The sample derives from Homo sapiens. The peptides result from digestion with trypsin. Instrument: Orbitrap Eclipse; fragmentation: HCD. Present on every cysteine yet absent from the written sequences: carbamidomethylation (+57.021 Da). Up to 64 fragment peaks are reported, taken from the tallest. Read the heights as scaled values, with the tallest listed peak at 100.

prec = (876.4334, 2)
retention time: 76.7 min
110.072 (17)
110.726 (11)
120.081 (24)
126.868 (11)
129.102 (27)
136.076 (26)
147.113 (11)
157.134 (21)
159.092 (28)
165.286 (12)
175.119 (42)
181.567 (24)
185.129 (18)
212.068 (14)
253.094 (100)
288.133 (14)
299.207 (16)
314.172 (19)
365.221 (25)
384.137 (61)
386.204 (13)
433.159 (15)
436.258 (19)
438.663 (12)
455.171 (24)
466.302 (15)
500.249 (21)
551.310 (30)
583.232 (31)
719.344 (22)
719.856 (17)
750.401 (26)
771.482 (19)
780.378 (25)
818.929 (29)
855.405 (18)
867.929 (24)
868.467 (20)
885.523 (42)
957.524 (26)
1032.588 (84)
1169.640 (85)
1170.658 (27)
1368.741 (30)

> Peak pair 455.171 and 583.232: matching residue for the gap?
Gap of 128.061 observed, consistent with residue mass 128.059 for glutamine (Q).

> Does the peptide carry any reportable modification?
None to report.

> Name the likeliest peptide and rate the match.
DHMAQHFNGLLEIAR (secure)

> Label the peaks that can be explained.
110.072 [immonium H], 120.081 [immonium F], 157.134 [internal-IA-CO], 175.119 [y1], 185.129 [internal-IA], 253.094 [b2], 314.172 [internal-EIA], 384.137 [b3], 455.171 [b4], 583.232 [b5], 750.401 [y13²⁺], 771.482 [y7], 780.378 [b14-H2O²⁺], 818.929 [y14²⁺], 867.929 [prec-NH3²⁺], 885.523 [y8], 1032.588 [y9], 1169.640 [y10], 1368.741 [y12]

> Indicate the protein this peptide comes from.
Transportin-3 (TNPO3, Q9Y5L0), residues 532 to 546.

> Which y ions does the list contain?
y1, y7, y8, y9, y10, y12, y13 and y14.